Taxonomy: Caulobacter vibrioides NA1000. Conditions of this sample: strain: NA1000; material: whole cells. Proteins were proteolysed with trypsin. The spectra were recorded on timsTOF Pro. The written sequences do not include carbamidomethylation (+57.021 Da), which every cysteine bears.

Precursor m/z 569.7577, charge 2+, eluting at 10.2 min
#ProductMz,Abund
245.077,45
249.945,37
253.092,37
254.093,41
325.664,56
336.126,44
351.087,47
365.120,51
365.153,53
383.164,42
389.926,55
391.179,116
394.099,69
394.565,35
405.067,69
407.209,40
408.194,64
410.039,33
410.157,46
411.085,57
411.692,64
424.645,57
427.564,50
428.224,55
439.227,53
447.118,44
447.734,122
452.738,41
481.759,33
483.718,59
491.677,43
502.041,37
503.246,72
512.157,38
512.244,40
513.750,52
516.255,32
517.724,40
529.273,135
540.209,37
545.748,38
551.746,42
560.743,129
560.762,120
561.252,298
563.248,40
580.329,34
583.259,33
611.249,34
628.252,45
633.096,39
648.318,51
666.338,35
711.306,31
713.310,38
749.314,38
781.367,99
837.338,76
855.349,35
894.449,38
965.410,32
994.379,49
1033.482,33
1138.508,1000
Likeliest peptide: DELN(deam)HTGSHK, probability 99%
PTMs: deamidation on N4 | Calculated monoisotopic mass: 1137.5051 Da | Backbone bonds with an ion: 7 of 9 | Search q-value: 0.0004 | Protein match: Tryptophan synthase beta chain (trpB, P12290) | Species: Caulobacter vibrioides | Measured neutral mass: 1137.501 Da
Fragment matches: y4 at 428.224, y5 at 529.273, y6 at 666.338, y7 at 781.367, y7++ at 391.179, y8 at 894.449, y8++ at 447.734, y9++ at 512.244, b2 at 245.077, b6 at 711.306, b8 at 855.349, y6-H2O at 648.318, y9-H2O++ at 503.246, b8-H2O at 837.338, parent-H2O++ at 560.762, parent-NH3++ at 561.252, parent at 1138.508